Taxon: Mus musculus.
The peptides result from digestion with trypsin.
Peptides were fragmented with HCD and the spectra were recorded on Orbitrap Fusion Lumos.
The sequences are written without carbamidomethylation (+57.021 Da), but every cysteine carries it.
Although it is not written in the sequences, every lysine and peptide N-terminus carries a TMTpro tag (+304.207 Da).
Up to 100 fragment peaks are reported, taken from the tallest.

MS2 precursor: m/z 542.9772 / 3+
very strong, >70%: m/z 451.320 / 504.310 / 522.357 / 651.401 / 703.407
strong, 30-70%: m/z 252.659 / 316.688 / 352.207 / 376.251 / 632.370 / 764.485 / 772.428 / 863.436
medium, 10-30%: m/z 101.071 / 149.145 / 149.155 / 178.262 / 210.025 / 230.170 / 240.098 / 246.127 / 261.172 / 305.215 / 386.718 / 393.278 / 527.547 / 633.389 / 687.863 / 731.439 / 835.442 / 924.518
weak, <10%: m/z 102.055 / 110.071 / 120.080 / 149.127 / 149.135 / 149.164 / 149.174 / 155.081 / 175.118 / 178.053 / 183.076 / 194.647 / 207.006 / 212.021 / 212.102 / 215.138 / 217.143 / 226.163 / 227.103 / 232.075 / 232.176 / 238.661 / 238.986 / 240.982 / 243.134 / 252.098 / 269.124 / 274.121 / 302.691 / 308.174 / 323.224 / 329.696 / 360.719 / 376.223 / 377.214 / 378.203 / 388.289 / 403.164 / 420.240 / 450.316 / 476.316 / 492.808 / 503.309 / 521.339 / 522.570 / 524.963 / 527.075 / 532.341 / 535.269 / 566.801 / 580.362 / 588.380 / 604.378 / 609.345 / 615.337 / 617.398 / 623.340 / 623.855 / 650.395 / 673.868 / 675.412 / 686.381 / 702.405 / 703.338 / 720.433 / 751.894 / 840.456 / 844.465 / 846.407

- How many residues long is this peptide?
  Residue count: 9.

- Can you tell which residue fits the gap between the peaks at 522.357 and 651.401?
  Measured gap 129.044 versus residue mass 129.043: a match to glutamate (E).

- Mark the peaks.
  451.320 -> y1 +K | 226.163 -> y1²⁺ | 522.357 -> y2 +A | 651.401 -> y3 +E | 764.485 -> y4 +I | 924.518 -> y5 +C | 376.251 -> b1 +A | 504.310 -> b2 +Q | 632.370 -> b3 +Q | 703.407 -> b4 +A | 863.436 -> b5 +C | 633.389 -> y3-H2O | 615.337 -> b3-NH3 | 686.381 -> b4-NH3 | 846.407 -> b5-NH3 | 476.316 -> a2 | 604.378 -> a3 | 675.412 -> a4 | 835.442 -> a5 | 215.138 -> int. IE-CO | 232.075 -> int. AC | 243.134 -> int. IE | 246.127 -> int. CI-CO | 274.121 -> int. CI | 403.164 -> int. CIE | 101.071 -> immonium Q | 102.055 -> immonium E | 305.215 -> cleaved tag

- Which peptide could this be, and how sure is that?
  AQQACIEAK
Reliability: 0.99

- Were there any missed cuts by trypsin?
  Zero missed sites.

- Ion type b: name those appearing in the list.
  b1, b2, b3, b4 and b5.

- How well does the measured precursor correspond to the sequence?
  Theory gives m/z 542.9758; the error is then +2.5 ppm.